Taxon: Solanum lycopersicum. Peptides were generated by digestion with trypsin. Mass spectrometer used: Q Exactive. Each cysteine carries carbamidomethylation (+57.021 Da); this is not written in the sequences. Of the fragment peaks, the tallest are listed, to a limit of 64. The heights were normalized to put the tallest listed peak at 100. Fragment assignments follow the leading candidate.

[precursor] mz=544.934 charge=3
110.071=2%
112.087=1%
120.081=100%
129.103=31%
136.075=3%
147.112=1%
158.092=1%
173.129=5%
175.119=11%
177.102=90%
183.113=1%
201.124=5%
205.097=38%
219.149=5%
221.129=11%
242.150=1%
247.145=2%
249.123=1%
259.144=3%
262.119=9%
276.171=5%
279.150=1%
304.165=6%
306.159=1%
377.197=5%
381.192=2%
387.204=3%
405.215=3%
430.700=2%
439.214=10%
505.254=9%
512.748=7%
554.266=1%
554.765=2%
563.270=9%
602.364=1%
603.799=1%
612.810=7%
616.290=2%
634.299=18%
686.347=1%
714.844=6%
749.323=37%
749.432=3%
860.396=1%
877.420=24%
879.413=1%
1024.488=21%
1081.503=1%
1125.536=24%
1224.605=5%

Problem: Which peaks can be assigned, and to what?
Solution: y1+ +R (175.12); y2+ +M (306.16); y3+ +A (377.20); y4+ +Q (505.25); y5+ +E (634.30); y6+ +D (749.32); y7+ +K (877.42); y7++ (439.21); y8+ +F (1024.49); y8++ (512.75); y9+ +T (1125.54); y9++ (563.27); y10+ +V (1224.61); y10++ (612.81); y12++ +GF (714.84); b2+ +GF (205.10); b3+ +G (262.12); y1-NH3+ (158.09); y5-H2O+ (616.29); y7-NH3+ (860.40); y7-NH3++ (430.70); y9-H2O++ (554.27); y10-H2O++ (603.80); a2+ (177.10); VT-CO internal (173.13); VT-H2O internal (183.11); VT internal (201.12); FV-CO internal (219.15); TF-CO internal (221.13); FV internal (247.15); TF internal (249.12); FK internal (276.17); GFV internal (304.17); GFVT internal (405.22); Imm-R-NH3 (112.09); Imm-F (120.08)

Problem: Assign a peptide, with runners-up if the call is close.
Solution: GFGFVTFKDEQAMR (0.99)

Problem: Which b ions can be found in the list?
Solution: b2 and b3.

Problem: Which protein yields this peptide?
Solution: Glycine-rich RNA-binding protein (RBP1, K4B3H9), residues 48 to 61 (not unique: other genes encoding it, 1).

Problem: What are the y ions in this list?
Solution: y1, y2, y3, y4, y5, y6, y7, y8, y9, y10 and y12.